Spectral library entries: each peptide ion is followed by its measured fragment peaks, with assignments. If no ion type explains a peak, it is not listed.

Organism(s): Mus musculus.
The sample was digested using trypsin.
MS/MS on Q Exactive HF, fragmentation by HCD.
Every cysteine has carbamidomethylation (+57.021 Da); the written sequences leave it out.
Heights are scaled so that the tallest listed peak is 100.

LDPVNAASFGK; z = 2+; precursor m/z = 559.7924
[
120.080:66 "imm(F)"
129.102:100 "y1-H2O"
130.086:36 "y1-NH3"
147.112:59 "y1"
201.123:23 "a2"
204.133:13 "y2"
229.117:11 "b2"
351.201:14 "y3"
438.234:19 "y4"
445.737:15 "y9 2+"
509.268:10 "y5"
580.305:12 "y6"
694.350:51 "y7"
793.416:18 "y8"
890.469:19 "y9"
]
Estimated confidence: 0.99